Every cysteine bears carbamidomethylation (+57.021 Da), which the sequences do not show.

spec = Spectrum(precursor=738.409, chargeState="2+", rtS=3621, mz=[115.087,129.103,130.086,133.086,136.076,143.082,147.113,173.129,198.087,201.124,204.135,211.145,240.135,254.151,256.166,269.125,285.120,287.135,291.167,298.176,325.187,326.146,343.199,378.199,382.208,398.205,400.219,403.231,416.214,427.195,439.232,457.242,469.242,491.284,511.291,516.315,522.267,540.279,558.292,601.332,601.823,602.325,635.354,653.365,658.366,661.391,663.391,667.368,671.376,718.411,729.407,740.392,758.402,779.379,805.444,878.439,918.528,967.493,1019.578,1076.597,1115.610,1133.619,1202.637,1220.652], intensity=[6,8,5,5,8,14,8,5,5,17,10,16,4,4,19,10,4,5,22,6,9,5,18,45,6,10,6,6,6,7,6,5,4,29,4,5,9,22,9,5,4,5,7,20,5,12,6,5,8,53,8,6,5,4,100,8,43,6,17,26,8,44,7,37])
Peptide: AALSGGTLSGGILSSGK
Probability: 99%
PTMs: none; Calculated mass: 1474.7991 Da; Bond coverage: 14 of 16; Protein's organism: Homo sapiens; Precursor neutral mass: 1474.803 Da; Residues the ladder does not order: G11-I12
Matched peaks:
805.444	y9
718.411	y8
378.199	y4
1133.619	y13
918.528	y10
1220.652	y14
491.284	y5
1076.597	y12
291.167	y3
540.279	b7-H2O
653.365	b8-H2O
256.166	b3
343.199	b4
1019.578	y11
201.124	internal LS
143.082	b2
661.391	y7
204.135	y2
558.292	b7
325.187	b4-H2O
1115.610	y13-H2O
147.113	y1
129.103	y1-H2O
671.376	b8
729.407	precursor-H2O++
1202.637	y14-H2O
439.232	b6-H2O
115.087	a2
740.392	b9-H2O
400.219	b5
382.208	b5-H2O
658.366	y15-H2O++
667.368	y15++
602.325	y14-H2O++ 13C
758.402	b9
173.129	internal LS-CO
130.086	y1-NH3
457.242	b6
601.823	y14-H2O++

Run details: Sample source (organism): Homo sapiens. Fragmentation type: HCD.